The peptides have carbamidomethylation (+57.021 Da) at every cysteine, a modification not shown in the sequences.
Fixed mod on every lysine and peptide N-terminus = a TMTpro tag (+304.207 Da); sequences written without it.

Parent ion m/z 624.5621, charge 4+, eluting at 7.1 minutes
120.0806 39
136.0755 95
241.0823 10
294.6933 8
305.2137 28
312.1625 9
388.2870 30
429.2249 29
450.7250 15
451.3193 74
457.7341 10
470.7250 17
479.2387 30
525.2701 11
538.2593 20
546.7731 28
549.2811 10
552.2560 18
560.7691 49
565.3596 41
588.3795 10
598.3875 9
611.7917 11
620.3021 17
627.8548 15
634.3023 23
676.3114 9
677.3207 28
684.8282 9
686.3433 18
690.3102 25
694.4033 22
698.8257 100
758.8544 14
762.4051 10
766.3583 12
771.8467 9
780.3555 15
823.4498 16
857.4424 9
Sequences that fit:
1. EDHGR[+0.9840]GYFEYIEENK (prob. 65%)
2. none of these (prob. 35%)
Peak labels: y1 451.3193 | y2 565.3596 | y3 694.4033 | y4 823.4498 | b2 549.2811 | b3 686.3433 | b5²⁺ 450.7250 | b6²⁺ 479.2387 | b7²⁺ 560.7691 | b8²⁺ 634.3023 | b9²⁺ 698.8257 | b10²⁺ 780.3555 | b6-NH3²⁺ 470.7250 | b7-NH3²⁺ 552.2560 | b9-NH3²⁺ 690.3102 | b10-NH3²⁺ 771.8467 | parent-NH3⁴⁺ 620.3021 | imm. F 120.0806 | imm. Y 136.0755 | intact tag 305.2137

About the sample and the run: Species of origin: Homo sapiens. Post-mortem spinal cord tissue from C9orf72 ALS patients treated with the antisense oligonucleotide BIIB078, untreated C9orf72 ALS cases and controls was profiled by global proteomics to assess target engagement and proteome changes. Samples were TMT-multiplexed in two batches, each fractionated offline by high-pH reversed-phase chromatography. Sample details: run type: fraction series; material: spinal cord tissue; extract: high-pH reversed-phase peptide fraction; fraction: 43. Proteins were proteolysed with trypsin. Tandem mass spectra were obtained on Orbitrap Astral by means of HCD fragmentation.